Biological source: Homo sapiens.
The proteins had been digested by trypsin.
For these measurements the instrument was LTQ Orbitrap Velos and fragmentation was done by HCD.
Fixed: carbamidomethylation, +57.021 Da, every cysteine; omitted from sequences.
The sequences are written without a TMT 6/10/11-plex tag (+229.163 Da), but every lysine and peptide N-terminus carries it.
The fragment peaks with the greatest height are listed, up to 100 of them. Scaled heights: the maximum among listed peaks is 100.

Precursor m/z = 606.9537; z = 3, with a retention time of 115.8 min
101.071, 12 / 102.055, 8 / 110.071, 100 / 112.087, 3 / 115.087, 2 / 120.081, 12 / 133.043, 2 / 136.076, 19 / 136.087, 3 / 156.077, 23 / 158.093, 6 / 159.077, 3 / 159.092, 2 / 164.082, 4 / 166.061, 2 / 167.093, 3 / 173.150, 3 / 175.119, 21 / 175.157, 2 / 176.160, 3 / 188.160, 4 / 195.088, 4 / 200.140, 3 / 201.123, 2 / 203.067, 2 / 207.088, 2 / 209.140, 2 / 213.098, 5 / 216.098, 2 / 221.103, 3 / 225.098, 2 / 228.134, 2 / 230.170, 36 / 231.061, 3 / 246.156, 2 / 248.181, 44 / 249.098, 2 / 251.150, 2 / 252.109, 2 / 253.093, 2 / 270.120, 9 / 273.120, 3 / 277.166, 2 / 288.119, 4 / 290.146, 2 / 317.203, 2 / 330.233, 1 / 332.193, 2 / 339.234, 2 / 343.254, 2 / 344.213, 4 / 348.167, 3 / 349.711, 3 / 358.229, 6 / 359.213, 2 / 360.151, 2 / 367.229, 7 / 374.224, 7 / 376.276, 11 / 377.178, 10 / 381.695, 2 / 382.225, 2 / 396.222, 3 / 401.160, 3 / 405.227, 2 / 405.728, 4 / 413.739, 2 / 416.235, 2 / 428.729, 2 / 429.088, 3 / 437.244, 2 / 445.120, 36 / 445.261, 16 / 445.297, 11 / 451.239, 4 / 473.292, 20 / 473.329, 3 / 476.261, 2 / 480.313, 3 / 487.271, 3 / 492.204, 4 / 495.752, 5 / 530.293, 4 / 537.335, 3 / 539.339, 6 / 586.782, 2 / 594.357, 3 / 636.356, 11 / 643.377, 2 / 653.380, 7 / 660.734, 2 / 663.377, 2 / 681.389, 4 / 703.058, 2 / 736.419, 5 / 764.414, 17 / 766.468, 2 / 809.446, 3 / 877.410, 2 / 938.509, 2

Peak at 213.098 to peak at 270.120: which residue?
Subtraction gives 57.022, which matches the residue mass of glycine (G) (57.021).

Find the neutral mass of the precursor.
M = (m/z − 1.00728) × 3 = 1817.839 Da.

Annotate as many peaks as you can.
[(156.08, "y1"), (213.10, "y2"), (270.12, "y3"), (401.16, "y4"), (317.20, "b1"), (374.22, "b2"), (473.29, "b3"), (636.36, "b4"), (764.41, "b5"), (451.24, "b6++"), (195.09, "y2-H2O"), (252.11, "y3-H2O"), (445.30, "a3"), (736.42, "a5"), (288.12, "internal TGE"), (101.07, "immonium Q"), (102.06, "immonium E"), (110.07, "immonium H"), (136.08, "immonium Y"), (230.17, "intact tag")]

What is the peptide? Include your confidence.
SGVYQHVTGEMMGGH
P(correct): 99%
Competing matches: none

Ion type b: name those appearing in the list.
b1, b2, b3, b4, b5 and b6.

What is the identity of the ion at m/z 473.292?
The peak at m/z 473.292 is b3: the first 3 residues (SGV), charge 1+.

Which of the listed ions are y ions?
y1, y2, y3 and y4.

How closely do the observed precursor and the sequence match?
Computed m/z 606.9537, giving +0.1 ppm error.